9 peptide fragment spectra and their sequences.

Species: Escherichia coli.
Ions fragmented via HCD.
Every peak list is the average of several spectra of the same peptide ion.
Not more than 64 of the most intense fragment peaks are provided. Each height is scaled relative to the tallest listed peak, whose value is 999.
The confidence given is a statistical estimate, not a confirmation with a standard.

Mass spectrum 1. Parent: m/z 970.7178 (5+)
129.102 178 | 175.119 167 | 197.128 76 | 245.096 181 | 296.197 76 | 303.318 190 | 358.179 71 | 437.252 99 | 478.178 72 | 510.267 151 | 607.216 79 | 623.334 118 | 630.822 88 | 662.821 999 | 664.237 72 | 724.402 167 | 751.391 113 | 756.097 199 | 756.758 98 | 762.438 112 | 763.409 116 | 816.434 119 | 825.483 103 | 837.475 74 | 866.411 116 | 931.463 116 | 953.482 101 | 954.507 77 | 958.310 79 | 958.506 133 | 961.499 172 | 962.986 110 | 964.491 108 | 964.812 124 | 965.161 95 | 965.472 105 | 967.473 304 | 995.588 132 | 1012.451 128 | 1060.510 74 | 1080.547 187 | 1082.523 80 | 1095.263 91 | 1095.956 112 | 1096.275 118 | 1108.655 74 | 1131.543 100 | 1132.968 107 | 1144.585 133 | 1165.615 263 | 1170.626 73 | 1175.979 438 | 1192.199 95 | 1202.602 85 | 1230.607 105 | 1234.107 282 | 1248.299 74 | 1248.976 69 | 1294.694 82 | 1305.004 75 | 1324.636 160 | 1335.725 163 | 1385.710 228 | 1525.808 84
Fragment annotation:
* 175.119 = y1 +R
* 437.252 = y3 +YV
* 623.334 = y4 +W
* 751.391 = y5 +Q
* 866.411 = y6 +D
* 967.473 = y7 +T
* 1080.547 = y8 +L
* 1324.636 = y10 +PM(ox)
* 662.821 = y10^2+
* 1234.107 = y21^2+
* 825.483 = b9
* 995.588 = b11 +LG
* 1108.655 = b12 +L
* 1192.199 = b23^2+
* 1095.263 = b32^3+
* 1132.968 = b33^3+ +I
* 1175.979 = b34^3+ +E
* 630.822 = y10-CH4SO^2+
* 931.463 = y16-NH3^2+
* 197.128 = VP internal
* 245.096 = PM(ox) internal
* 358.179 = PM(ox)L internal
First choice: KAVVAAVDALGLLEEIKPHDLTVPYGDRGGVVIEPM(ox)LTDQWYVR, fairly confident, 90%
Formula: C220H350N56O65S | Bond coverage: 14 of 43 | Organism: Escherichia coli

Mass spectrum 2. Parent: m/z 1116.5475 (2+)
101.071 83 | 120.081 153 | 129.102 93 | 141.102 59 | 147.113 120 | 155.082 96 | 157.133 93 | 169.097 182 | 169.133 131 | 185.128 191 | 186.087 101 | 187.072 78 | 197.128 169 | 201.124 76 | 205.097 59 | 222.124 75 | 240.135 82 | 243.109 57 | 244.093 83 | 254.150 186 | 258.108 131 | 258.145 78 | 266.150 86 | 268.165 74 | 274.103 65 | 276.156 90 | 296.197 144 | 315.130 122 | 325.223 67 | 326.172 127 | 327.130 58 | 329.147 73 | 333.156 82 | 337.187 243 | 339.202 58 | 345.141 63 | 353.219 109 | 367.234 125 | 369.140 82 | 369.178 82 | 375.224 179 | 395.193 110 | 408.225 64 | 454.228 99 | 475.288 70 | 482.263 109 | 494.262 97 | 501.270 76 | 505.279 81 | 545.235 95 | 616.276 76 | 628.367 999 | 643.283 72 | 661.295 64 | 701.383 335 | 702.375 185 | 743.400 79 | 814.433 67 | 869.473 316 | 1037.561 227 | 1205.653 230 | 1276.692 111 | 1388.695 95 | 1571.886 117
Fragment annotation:
* 147.113 = y1 +K
* 276.156 = y2 +E
* 375.224 = y3 +V
* 628.367 = y6 +PGV
* 743.400 = y7 +D
* 814.433 = y8 +A
* 1388.695 = y14
* 185.128 = b2 +IA
* 129.102 = y1-H2O
* 258.145 = y2-H2O
* 157.133 = a2
* 244.093 = AGD internal
* 254.150 = PGV internal
* 274.103 = GDT internal
* 315.130 = AAGD internal
* 345.141 = AGDT internal
* 353.219 = PGVV internal
* 369.178 = DPGV internal
* 482.263 = PGVVE internal
First choice: IAAGDTSN(deam)LGDTSTLADPGVVEK, fairly confident, 90%
Formula: C93H154N24O39 | Bond coverage: 8 of 22 | Organism: Escherichia coli

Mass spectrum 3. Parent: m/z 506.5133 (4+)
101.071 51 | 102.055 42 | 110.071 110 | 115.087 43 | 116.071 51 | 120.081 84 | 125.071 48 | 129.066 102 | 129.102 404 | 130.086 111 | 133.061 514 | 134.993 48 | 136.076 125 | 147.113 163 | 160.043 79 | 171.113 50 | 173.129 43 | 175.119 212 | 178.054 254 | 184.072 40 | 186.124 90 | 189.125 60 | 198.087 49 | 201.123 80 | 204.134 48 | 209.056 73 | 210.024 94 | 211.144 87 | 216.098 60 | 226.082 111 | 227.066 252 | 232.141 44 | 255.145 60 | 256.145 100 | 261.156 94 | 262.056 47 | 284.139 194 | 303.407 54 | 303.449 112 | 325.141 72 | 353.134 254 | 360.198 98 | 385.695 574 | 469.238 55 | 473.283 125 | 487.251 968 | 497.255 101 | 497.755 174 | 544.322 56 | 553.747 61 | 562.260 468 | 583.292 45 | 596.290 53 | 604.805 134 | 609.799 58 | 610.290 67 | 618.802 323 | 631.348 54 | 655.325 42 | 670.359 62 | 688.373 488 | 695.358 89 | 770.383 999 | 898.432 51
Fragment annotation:
* 175.119 = y1 +R
* 232.141 = y2 +G
* 360.198 = y3 +Q
* 473.283 = y4 +L
* 544.322 = y5 +A
* 631.348 = y6 +S
* 688.373 = y7 +G
* 562.260 = b11^2+
* 618.802 = b12^2+ +L
* 670.359 = y7-H2O
* 553.747 = b11-NH3^2+
* 609.799 = b12-H2O^2+
* 610.290 = b12-NH3^2+
* 198.087 = GSA-H2O internal
* 216.098 = GSA internal
* 101.071 = imm Q
* 102.055 = imm E
* 110.071 = imm H
First choice: KEAKDHGEGGNLVGSALQGR, fairly confident, 90%
Formula: C83H139N29O30 | Bond coverage: 9 of 19 | Organism: Escherichia coli

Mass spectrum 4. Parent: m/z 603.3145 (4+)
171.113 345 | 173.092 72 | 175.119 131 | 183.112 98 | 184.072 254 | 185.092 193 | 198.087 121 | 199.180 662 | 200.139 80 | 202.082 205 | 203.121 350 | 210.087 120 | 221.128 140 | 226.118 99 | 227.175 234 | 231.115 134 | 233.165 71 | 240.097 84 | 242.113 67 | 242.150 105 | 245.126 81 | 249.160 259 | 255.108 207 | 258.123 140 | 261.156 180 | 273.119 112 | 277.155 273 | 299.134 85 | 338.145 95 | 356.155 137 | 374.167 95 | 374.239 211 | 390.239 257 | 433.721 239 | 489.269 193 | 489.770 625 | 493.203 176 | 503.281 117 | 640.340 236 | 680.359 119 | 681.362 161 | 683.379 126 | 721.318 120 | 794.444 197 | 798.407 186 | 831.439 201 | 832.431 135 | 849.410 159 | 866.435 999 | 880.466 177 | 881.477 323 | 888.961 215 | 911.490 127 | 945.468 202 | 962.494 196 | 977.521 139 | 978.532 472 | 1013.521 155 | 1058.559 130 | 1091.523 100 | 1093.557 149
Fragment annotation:
* 261.156 = y2 +NK
* 374.239 = y3 +L
* 503.281 = y4 +E
* 640.340 = y5 +H
* 866.435 = y7 +PE
* 433.721 = y7^2+
* 1093.557 = y9 +NL
* 888.961 = y15^2+
* 171.113 = b2 +IG
* 849.410 = y7-NH3
* 200.139 = a3
* 184.072 = GGS-H2O internal
* 202.082 = GGS internal
* 273.119 = GGSA internal
* 493.203 = PEHE internal
First choice: IGGSATFN(deam)GREILNLPEHELNK, confident, 98%
Formula: C105H168N30O35 | Bond coverage: 8 of 21 | Organism: Escherichia coli

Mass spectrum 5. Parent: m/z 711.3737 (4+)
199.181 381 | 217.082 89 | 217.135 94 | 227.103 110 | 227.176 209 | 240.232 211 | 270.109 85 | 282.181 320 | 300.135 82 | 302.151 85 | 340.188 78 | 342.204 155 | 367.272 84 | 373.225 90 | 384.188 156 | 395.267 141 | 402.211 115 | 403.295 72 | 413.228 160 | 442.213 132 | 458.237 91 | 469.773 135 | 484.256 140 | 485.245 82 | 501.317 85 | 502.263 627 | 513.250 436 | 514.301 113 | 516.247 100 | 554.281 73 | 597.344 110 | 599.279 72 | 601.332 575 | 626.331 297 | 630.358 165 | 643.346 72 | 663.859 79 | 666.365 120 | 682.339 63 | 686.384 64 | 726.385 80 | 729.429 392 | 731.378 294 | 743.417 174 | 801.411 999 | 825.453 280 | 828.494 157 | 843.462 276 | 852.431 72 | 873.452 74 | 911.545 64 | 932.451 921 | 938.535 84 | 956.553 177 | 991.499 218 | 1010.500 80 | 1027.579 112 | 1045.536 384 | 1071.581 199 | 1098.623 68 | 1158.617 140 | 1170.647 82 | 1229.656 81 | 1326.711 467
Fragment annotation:
* 502.263 = y4
* 601.332 = y5 +V
* 801.411 = y7 +AE
* 932.451 = y8 +M
* 1045.536 = y9 +I
* 1158.617 = y10 +L
* 1229.656 = y11 +A
* 1326.711 = y12 +P
* 663.859 = y12^2+
* 227.176 = b2 +II
* 342.204 = b3 +D
* 643.346 = b6 +PFG
* 843.462 = b8 +VT
* 956.553 = b9 +I
* 1027.579 = b10 +A
* 1098.623 = b11 +A
* 384.188 = y3-NH3
* 484.256 = y4-H2O
* 825.453 = b8-H2O
* 938.535 = b9-H2O
* 199.181 = a2
* 217.082 = SE internal
* 227.103 = PE internal
* 282.181 = PAL internal
* 300.135 = MPA internal
* 302.151 = PFG internal
* 395.267 = PALI internal
* 413.228 = MPAL internal
* 597.344 = PALIMA internal
First choice: IIDPFGVTIAAASEMPALIMAEVTPER, confident, 99%
Formula: C127H208N30O39S2 | Bond coverage: 15 of 26 | Organism: Escherichia coli

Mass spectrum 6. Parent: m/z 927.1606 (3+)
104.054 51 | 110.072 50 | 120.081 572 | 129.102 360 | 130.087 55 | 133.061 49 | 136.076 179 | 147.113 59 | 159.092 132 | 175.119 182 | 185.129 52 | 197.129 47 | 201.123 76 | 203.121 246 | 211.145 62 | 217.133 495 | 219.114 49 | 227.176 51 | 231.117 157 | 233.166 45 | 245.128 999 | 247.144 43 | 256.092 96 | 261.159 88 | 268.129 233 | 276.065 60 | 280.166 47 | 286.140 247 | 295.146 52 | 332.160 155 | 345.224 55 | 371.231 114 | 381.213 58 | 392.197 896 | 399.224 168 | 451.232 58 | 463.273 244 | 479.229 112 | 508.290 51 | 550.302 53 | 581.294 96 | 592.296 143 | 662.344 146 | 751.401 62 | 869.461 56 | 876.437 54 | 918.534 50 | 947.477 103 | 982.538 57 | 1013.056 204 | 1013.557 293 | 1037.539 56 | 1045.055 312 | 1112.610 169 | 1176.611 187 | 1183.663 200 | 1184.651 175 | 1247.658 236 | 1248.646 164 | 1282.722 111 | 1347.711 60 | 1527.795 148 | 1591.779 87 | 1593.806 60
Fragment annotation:
* 175.119 = y1 +R
* 345.224 = y3 +GL
* 508.290 = y4 +Y
* 869.461 = y7 +TIM(ox)
* 982.538 = y8 +L
* 1176.611 = y10 +GH
* 1247.658 = y11 +A
* 1591.779 = y14 +NMV
* 1045.055 = y19^2+
* 201.123 = b2 +IS
* 592.296 = b5 +PFF
* 751.401 = y6-NH3
* 918.534 = y8-CH4SO
* 1112.610 = y10-CH4SO
* 1183.663 = y11-CH4SO
* 1282.722 = y12-CH4SO
* 1527.795 = y14-CH4SO
* 1013.056 = y19-CH4SO^2+
* 280.166 = b3-H2O
* 947.477 = b18-NH3^2+
* 268.129 = PST-H2O internal
* 286.140 = PST internal
* 332.160 = SPF internal
* 392.197 = PFF internal
* 399.224 = PSTI internal
* 479.229 = SPFF internal
* 104.054 = imm M
* 110.072 = imm H
* 120.081 = imm F
* 136.076 = imm Y
* 1013.557 = y19-CH4SO^2+ 13C
* 1184.651 = y11-CH4SO 13C
* 1248.646 = y11 13C
First choice: ISPFFVPSTIVNMVAGHLTIM(ox)YGLR, fairly confident, 90%
Formula: C129H203N31O33S2 | Bond coverage: 11 of 24 | Organism: Escherichia coli

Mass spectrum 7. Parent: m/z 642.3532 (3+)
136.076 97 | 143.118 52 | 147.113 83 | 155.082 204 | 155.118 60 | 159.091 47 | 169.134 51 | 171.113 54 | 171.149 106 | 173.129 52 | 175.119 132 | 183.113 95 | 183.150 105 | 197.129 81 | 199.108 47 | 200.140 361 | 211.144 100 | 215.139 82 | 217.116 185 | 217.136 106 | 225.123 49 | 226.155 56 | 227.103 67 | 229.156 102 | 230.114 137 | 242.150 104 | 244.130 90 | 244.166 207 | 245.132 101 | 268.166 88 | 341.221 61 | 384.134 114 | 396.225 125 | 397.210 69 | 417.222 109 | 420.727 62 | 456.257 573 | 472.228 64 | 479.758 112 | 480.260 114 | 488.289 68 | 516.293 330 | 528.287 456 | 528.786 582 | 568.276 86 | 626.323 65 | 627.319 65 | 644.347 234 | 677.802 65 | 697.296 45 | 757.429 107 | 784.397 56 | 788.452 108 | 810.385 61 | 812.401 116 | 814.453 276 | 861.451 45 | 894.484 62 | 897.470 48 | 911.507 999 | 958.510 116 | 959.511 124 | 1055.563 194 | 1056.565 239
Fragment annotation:
* 175.119 = y1 +R
* 417.222 = y3 +QN
* 516.293 = y4 +V
* 814.453 = y7 +GLQ
* 911.507 = y8 +P
* 456.257 = y8^2+
* 341.221 = b3 +INL
* 894.484 = y8-NH3
* 784.397 = y15-NH3^2+
* 626.323 = b6-H2O
* 897.470 = b9-H2O
* 200.140 = a2
* 268.166 = PGL internal
* 396.225 = PGLQ internal
First choice: INLSESLTGVPGLQVQNR, fairly confident, 90%
Formula: C82H141N25O28 | Bond coverage: 6 of 17 | Organism: Escherichia coli

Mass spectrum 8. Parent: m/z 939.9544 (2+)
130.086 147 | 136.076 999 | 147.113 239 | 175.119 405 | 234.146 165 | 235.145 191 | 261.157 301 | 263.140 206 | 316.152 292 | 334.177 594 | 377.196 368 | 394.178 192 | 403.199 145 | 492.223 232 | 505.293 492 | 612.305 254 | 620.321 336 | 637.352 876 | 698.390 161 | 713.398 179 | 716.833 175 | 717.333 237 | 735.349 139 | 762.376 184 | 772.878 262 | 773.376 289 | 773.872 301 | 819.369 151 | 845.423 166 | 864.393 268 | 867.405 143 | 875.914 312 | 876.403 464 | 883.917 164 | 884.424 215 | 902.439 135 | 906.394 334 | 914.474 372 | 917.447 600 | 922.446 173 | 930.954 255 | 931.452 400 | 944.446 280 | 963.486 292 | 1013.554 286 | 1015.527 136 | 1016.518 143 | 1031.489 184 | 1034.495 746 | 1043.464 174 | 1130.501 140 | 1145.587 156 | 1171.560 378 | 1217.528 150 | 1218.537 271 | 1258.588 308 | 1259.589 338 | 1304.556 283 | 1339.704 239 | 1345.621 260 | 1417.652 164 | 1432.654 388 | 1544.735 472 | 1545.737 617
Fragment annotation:
* 147.113 = y1 +K
* 505.293 = y4 +AMR
* 620.321 = y5 +D
* 735.349 = y6 +D
* 864.393 = y7 +E
* 1034.495 = y9 +GI
* 1171.560 = y10 +H
* 1258.588 = y11 +S
* 1345.621 = y12 +S
* 1432.654 = y13 +S
* 716.833 = y13^2+
* 1545.737 = y14 +L
* 773.376 = y14^2+
* 334.177 = b3 +IGY
* 845.423 = b8
* 902.439 = b9 +G
* 1015.527 = b10 +I
* 1259.589 = b12 +ED
* 130.086 = y1-NH3
* 717.333 = y6-H2O
* 884.424 = b9-H2O
* 930.954 = p-H2O^2+
* 931.452 = p-NH3^2+
* 136.076 = imm Y
* 773.872 = y14^2+ 13C
* 1016.518 = b10 13C
First choice: IGYLSSSHGIEDDAMRK, confident, 99%
Formula: C79H127N23O28S | Bond coverage: 12 of 16 | Organism: Escherichia coli

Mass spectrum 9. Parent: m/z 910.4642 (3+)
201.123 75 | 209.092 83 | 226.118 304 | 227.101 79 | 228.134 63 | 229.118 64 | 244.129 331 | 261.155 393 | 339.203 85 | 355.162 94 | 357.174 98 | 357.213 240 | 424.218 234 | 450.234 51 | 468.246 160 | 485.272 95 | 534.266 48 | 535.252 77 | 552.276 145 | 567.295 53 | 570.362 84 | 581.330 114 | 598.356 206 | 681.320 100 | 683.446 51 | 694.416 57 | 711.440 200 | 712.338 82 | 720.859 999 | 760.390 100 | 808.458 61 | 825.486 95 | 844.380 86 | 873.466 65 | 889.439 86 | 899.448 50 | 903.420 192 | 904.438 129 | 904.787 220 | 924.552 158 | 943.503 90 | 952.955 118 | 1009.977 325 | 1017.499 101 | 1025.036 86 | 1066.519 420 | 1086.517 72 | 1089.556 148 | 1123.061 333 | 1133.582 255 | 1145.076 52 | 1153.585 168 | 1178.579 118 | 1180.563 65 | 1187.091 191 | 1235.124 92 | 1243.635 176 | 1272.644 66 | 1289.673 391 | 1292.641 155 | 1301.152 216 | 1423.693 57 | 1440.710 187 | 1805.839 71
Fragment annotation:
* 261.155 = y2 +NK
* 424.218 = y3 +Y
* 552.276 = y4 +Q
* 681.320 = y5 +E
* 844.380 = y6 +Y
* 1086.517 = y8 +EL
* 1440.710 = y11 +PTR
* 720.859 = y11^2+
* 1805.839 = y14 +SYD
* 903.420 = y14^2+
* 952.955 = y15^2+ +V
* 1009.977 = y16^2+ +N
* 1066.519 = y17^2+ +L
* 1123.061 = y18^2+ +L
* 1187.091 = y19^2+ +Q
* 1243.635 = y20^2+ +I
* 1301.152 = y21^2+ +D
* 244.129 = b2 +KD
* 357.213 = b3 +I
* 485.272 = b4 +Q
* 598.356 = b5 +L
* 711.440 = b6 +L
* 825.486 = b7 +N
* 924.552 = b8 +V
* 1289.673 = b11 +SYD
* 943.503 = b16^2+
* 1025.036 = b17^2+ +Y
* 1089.556 = b18^2+ +E
* 1153.585 = b19^2+ +Q
* 1235.124 = b20^2+ +Y
* 534.266 = y4-H2O
* 535.252 = y4-NH3
* 1423.693 = y11-NH3
* 1178.579 = y19-NH3^2+
* 1292.641 = y21-NH3^2+
* 226.118 = b2-H2O
* 227.101 = b2-NH3
* 339.203 = b3-H2O
* 468.246 = b4-NH3
* 581.330 = b5-NH3
* 694.416 = b6-NH3
* 808.458 = b7-NH3
* 1272.644 = b11-NH3
* 1145.076 = b19-NH3^2+
* 570.362 = a5
* 683.446 = a6
* 904.787 = p-NH3^3+
* 201.123 = DI-CO internal
* 228.134 = LN internal
* 229.118 = DI internal
* 357.174 = DIQ internal
* 760.390 = PTRELY internal
First choice: KDIQLLNVSYDPTRELYEQYNK, confident, 99%
Formula: C122H189N31O40 | Bond coverage: 15 of 21 | Organism: Escherichia coli